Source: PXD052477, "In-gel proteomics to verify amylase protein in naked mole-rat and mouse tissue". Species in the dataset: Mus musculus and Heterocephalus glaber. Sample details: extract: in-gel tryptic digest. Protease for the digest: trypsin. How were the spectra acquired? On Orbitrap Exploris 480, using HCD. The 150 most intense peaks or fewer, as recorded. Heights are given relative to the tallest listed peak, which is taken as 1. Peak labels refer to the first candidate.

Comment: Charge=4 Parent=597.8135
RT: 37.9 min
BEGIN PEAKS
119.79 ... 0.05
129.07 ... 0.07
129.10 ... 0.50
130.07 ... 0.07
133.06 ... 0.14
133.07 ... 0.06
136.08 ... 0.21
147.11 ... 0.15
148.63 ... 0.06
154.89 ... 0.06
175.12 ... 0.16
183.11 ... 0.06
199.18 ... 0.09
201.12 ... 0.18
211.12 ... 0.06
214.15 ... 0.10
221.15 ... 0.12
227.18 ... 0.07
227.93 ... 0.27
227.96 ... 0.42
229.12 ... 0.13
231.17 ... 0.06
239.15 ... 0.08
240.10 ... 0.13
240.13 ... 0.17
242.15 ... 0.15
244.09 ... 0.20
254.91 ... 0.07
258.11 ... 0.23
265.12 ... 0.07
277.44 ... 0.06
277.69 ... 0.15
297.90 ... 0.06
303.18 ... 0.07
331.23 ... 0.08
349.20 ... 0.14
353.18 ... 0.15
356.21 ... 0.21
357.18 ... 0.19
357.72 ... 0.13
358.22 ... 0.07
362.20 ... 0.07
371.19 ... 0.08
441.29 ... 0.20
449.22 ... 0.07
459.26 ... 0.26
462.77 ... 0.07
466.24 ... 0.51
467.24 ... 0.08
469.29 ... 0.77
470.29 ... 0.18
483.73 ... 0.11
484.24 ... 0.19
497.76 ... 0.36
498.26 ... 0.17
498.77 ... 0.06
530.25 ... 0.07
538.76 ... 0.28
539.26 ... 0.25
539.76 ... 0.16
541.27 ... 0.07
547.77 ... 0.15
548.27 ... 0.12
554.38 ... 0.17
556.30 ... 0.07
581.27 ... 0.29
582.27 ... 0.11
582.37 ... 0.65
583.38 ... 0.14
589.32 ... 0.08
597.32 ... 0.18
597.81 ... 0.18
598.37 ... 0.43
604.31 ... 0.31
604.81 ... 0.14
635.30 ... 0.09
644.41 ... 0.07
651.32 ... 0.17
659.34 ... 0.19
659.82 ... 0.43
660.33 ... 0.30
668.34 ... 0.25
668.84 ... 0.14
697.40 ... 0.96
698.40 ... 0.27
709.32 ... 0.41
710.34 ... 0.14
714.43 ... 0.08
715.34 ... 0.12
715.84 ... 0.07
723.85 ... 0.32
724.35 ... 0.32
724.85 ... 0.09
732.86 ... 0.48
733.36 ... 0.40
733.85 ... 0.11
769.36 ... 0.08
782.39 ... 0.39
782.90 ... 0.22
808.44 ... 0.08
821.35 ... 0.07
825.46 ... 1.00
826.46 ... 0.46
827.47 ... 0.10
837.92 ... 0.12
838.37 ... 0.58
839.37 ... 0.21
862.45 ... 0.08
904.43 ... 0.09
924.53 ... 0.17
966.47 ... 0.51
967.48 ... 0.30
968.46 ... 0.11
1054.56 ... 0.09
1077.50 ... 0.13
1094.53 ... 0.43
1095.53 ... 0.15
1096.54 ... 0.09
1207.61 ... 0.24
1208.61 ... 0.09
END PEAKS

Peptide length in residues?
Number of residues: 19.

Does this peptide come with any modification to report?
Negative.

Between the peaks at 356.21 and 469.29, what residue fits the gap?
The residue matching the gap of 113.08 is leucine or isoleucine (L/I), residue mass 113.08.

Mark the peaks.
{"136.08": "imm. Y", "175.12": "y1", "199.18": "internal-LL-CO", "201.12": "internal-LD-CO", "211.12": "b2-NH3", "214.15": "internal-QL-CO", "227.18": "internal-LL", "229.12": "internal-LD", "240.10": "internal-EQ-H2O", "242.15": "internal-QL", "244.09": "internal-DQ", "258.11": "internal-EQ", "303.18": "y2", "349.20": "b6²⁺", "353.18": "internal-EQI-H2O", "356.21": "b3", "357.18": "internal-LDQ", "371.19": "internal-EQI", "441.29": "a4", "449.22": "y3-NH3", "462.77": "b8²⁺", "466.24": "y3", "469.29": "b4", "470.29": "b4 isotope", "483.73": "y7²⁺", "538.76": "y8-H2O²⁺", "539.26": "y8-H2O²⁺ isotope", "547.77": "y8²⁺", "548.27": "y8²⁺ isotope", "554.38": "a5", "581.27": "y4", "582.27": "y4 isotope", "582.37": "b5", "583.38": "b5 isotope", "597.81": "precursor⁴⁺", "604.31": "y9²⁺", "604.81": "y9²⁺ isotope", "659.34": "y10-H2O²⁺", "659.82": "y10-NH3²⁺", "660.33": "y10-NH3²⁺ isotope", "668.34": "y10²⁺", "668.84": "y10²⁺ isotope", "697.40": "b6", "698.40": "b6 isotope", "709.32": "y5", "723.85": "y11-H2O²⁺", "724.35": "y11-NH3²⁺", "724.85": "y11-NH3²⁺ isotope", "732.86": "y11²⁺", "733.36": "y11²⁺ isotope", "782.39": "y12²⁺", "782.90": "y12²⁺ isotope", "808.44": "b7-NH3", "821.35": "y6-NH3", "825.46": "b7", "826.46": "b7 isotope", "827.47": "b7 2nd isotope", "837.92": "y13-NH3²⁺", "838.37": "y6", "839.37": "y6 isotope", "924.53": "b8", "966.47": "y7", "967.48": "y7 isotope", "1077.50": "y8-NH3", "1094.53": "y8", "1095.53": "y8 isotope", "1096.54": "y8 2nd isotope", "1207.61": "y9", "1208.61": "y9 isotope"}

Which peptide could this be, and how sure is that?
ARQLLDQVEQIQKEQDYQR
Match confidence: very strong, 99%

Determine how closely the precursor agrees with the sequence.
Compared with the calculated m/z (597.8121), the error amounts to +2.3 ppm.